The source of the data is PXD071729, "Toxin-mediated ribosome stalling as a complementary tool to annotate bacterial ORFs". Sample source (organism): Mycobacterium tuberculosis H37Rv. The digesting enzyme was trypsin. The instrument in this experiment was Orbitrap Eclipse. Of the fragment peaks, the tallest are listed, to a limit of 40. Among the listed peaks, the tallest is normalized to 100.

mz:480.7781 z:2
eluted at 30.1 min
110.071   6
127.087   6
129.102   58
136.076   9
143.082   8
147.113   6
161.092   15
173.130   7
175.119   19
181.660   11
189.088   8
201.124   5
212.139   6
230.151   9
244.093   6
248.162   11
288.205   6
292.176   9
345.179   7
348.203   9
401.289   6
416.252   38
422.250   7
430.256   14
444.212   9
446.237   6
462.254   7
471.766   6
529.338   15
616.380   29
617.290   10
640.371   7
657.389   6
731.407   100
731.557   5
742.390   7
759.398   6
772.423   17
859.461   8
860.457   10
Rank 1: TKDSQLLR [99%]
Chemical formula: C40H73N13O14 | Monoisotopic mass: 959.5400 Da | Precursor mass error: +1.7 ppm | Intensity explained: 38% | Backbone bonds with an ion: 6 of 7 | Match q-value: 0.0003 | Taxon: Mycobacterium tuberculosis | Measured neutral mass: 959.542 Da
Peaks accounted for:
ion	m/z
y6	731.407
y5	616.380
y1	175.119
y7^2	430.256
int(DSQL)	444.212
b2	230.151
b3	345.179
y2	288.205
b2-H2O	212.139
y3	401.289
Probable second peptide in the scan: TSDQLPATK, charge 2, m/z 480.75; its peaks: y1 147.113, b2 189.088, y2 248.162, y4 416.252, y5 529.338, y7 772.423, y8 859.461